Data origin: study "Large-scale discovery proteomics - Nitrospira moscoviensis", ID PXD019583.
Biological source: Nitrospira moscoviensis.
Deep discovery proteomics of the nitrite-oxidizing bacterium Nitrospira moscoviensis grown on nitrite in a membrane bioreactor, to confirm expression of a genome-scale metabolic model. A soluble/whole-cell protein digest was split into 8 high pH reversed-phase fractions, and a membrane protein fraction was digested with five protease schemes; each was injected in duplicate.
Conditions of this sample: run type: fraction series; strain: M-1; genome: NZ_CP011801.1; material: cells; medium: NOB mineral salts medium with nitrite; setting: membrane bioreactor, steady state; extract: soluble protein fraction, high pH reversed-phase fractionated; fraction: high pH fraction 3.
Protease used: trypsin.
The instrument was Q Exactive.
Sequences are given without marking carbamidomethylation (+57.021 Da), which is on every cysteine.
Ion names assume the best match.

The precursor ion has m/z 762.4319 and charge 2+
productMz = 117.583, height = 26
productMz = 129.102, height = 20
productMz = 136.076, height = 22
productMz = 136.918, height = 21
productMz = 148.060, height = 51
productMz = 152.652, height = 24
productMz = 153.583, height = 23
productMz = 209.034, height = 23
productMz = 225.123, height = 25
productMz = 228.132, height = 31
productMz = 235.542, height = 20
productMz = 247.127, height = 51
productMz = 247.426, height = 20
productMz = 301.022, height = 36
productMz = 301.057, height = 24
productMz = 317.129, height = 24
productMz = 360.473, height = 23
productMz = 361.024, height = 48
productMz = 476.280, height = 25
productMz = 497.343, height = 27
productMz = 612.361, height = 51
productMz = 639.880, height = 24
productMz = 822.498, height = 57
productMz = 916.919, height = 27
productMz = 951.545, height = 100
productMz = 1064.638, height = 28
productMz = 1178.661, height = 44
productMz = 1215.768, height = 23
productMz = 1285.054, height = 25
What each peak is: y1 = 148.060; y2 = 247.127; b5 = 497.343; b6 = 612.361; b8 = 822.498; b9 = 951.545; b9++ = 476.280; b10 = 1064.638; b11 = 1178.661; int(LN) = 228.132
Candidates, best first:
1. KGVLVDPIELNVVE | confident
Modifications: none
Molecular formula: C69H118N16O22
Cleavages seen: 8 of 13
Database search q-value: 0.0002
Protein: NIL domain-containing protein (NITMOv2_2401, A0A0K2GCX8)
Location: 66-79
Species: Nitrospira moscoviensis
Observed mass: 1522.849 Da
Residues the ladder does not order: K1-V5, P7-I8